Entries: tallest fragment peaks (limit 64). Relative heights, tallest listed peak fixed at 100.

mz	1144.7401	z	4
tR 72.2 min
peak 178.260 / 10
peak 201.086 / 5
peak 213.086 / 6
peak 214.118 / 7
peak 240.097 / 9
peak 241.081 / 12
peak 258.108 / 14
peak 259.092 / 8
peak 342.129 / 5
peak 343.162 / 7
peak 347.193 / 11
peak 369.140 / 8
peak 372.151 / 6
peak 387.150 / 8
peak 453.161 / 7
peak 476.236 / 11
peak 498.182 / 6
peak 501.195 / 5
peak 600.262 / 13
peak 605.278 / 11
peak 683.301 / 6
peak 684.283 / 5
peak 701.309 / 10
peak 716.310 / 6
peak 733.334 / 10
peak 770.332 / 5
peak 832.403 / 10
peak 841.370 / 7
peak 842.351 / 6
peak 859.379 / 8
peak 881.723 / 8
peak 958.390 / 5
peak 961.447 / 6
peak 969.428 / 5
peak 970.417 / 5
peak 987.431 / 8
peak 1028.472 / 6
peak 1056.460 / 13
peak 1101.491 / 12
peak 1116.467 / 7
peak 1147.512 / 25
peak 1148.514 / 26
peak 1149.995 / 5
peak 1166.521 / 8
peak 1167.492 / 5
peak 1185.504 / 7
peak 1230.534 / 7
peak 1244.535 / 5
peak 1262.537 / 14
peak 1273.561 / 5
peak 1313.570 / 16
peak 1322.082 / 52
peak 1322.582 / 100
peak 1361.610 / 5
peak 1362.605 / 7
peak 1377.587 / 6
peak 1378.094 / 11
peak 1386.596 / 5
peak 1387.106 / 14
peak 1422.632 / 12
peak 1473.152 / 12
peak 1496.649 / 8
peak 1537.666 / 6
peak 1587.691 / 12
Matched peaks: 1322.582 (y23 2+) | 1148.514 (y10 iso1) | 1147.512 (y10) | 1313.570 (y23-H2O 2+) | 1262.537 (y11) | 258.108 (internal EQ) | 1387.106 (y24 2+) | 600.262 (b5) | 241.081 (internal EE-H2O) | 1422.632 (y25 2+) | 1473.152 (y26 2+) | 1101.491 (y19 2+) | 1587.691 (y14) | 1378.094 (y24-H2O 2+) | 476.236 (y4) | 605.278 (y5) | 347.193 (y3) | 832.403 (y7) | 701.309 (b6) | 733.334 (y6) | 240.097 (internal EQ-H2O) | 259.092 (internal EE) | 387.150 (internal EQE) | 369.140 (internal EQE-H2O) | 859.379 (b8) | 987.431 (b9) | 214.118 (b2) | 1362.605 (y12 iso1) | 841.370 (b8-H2O) | 1116.467 (b10) | 343.162 (b3) | 1230.534 (y21 2+) | 961.447 (y8) | 1537.666 (y27 2+) | 683.301 (b6-H2O) | 716.310 (y6-NH3) | 842.351 (b8-NH3) | 372.151 (internal NEQ) | 1361.610 (y12) | 969.428 (b9-H2O) | 970.417 (b9-NH3) | 201.086 (internal AE) | 1244.535 (b11) | 684.283 (b6-NH3) | 501.195 (internal NEQE) | 770.332 (b7-H2O)
Top hit: VNEQETSAQEQEEETAEPSEEN(deam)EDRVPEVDGEEVQEEAEK
Estimated confidence: probable, 90%
PTMs: deamidation on N22
Molecular formula: C183H283N49O88
Theoretical neutral mass: 4574.9176 Da
Neutral mass: 4574.931 Da
Residues the ladder does not order: V1-N2, Q4-E5, S7-A8, P18-S19, N22-V26, P27-E28, G31-E32, A38-K40

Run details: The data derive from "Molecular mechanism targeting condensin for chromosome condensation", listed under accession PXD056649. This sample is of Saccharomyces cerevisiae origin. Experimental condition: material: recombinant full-length Sgo1 with condensin holo-complex; treatment: BS3 crosslinking; extract: gel band, GluC then trypsin digest. Digest: trypsin. These spectra were measured on Orbitrap Fusion Lumos.